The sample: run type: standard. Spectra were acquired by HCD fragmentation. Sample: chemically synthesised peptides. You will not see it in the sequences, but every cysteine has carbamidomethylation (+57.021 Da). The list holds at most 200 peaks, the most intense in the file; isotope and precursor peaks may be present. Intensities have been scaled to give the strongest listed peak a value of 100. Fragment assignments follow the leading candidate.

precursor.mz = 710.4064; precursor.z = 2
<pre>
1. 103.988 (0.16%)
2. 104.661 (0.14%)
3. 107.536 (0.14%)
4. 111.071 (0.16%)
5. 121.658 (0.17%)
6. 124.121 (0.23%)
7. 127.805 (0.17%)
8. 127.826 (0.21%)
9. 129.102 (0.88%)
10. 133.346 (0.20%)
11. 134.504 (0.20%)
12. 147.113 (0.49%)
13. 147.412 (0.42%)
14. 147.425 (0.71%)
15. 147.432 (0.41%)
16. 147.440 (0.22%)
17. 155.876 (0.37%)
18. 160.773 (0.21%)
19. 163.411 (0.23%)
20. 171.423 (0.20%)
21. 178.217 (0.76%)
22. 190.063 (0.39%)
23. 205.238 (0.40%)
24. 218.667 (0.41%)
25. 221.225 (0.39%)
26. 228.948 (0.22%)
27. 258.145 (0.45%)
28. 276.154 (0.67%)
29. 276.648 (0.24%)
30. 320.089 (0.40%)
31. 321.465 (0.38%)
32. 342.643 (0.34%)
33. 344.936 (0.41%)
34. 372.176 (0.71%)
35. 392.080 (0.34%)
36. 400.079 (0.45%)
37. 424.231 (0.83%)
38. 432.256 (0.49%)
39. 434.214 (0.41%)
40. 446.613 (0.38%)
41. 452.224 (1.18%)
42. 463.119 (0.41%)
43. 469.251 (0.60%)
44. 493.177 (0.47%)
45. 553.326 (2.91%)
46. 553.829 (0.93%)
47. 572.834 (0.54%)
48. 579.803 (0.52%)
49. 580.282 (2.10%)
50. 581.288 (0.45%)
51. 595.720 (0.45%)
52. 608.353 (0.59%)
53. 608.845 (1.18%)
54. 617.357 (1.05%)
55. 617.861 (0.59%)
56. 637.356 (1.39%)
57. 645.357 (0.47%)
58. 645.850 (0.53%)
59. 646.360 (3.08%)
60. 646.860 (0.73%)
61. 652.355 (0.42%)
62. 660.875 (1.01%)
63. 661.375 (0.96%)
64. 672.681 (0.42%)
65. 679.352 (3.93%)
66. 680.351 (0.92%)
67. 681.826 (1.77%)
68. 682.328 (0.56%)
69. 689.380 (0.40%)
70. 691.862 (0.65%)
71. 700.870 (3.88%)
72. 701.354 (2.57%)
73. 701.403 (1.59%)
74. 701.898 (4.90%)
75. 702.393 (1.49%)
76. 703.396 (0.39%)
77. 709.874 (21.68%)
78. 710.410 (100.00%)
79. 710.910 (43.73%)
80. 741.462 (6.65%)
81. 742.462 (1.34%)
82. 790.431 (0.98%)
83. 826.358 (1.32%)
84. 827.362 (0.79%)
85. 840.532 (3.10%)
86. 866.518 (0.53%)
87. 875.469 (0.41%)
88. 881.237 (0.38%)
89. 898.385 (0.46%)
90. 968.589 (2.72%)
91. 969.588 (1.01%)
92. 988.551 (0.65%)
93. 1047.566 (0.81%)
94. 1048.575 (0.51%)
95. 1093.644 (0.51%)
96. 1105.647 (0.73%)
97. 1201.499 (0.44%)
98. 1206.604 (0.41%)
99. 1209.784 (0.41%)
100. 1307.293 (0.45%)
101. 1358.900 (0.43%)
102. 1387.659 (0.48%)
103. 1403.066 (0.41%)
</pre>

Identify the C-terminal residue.
Residue: lysine (K).

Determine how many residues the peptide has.
A total of 12 residues.

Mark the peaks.
y1 +K = 147.113, y2 +E = 276.154, y3 +R = 432.256, y6 +PVL = 741.462, y7 +V = 840.532, y8 +Q = 968.589, y9 +H = 1105.647, y9(2+) = 553.326, y10(2+) +Q = 617.357, y11(2+) +S = 660.875, b4 = 452.224, b5 +Q = 580.282, b6 +V = 679.352, b8 +PV = 875.469, b9 +L = 988.551, b10(2+) +R = 572.834, b11(2+) +E = 637.356, y1-H2O = 129.102, y2-H2O = 258.145, y10-H2O(2+) = 608.353, y10-NH3(2+) = 608.845, y11-NH3(2+) = 652.355, b4-H2O = 434.214, a4 = 424.231, prec-H2O(2+) = 701.403, prec-NH3(2+) = 701.898, prec(2+) = 710.410, y9(2+) 13C = 553.829, b5 13C = 581.288, y10(2+) 13C = 617.861, y11(2+) 13C = 661.375, b6 13C = 680.351, prec(2+) 13C = 710.910, y6 13C = 742.462, y8 13C = 969.588

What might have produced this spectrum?
  VSQHQVPVLREK - secure

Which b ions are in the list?
b4, b5, b6, b8, b9, b10 and b11.